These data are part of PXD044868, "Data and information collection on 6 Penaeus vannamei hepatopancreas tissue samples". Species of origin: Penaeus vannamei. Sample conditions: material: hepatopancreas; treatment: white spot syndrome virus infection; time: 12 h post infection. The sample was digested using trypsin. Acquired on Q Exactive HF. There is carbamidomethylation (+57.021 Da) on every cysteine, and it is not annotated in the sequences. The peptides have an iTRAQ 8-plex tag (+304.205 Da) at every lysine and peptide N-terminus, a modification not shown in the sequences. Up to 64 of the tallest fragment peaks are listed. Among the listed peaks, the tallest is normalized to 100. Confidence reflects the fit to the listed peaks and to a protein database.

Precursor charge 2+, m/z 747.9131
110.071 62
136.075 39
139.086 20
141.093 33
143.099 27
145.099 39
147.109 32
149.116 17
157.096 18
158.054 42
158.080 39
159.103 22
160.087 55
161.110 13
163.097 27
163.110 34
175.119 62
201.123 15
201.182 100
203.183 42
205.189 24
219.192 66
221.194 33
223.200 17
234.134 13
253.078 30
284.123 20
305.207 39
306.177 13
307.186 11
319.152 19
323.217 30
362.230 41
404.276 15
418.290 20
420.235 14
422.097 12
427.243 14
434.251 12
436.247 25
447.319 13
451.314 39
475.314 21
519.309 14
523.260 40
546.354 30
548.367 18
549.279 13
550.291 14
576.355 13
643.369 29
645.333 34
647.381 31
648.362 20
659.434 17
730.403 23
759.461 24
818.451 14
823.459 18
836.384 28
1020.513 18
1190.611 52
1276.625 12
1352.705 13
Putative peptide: GIALPTDYQGR (0.99)
Mods: only the fixed ones
Elemental formula: C59[13C]7H107N18[15N]O20
Matched intensity: 18%
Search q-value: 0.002
Organism: Penaeus vannamei
Observed mass: 1493.812 Da
Peptide ends: one end was not made by the enzyme
Residues whose order the peaks leave open: P5-D7, Y8-G10
Fragment assignments:
y1+ 175.12
b1+ 362.23
y4+ 523.26
immonium Y 136.08
b3+ 546.35
y7+ 836.38
b2+ 475.31
y9+ 1020.51
b4+ 659.43
a2+ 447.32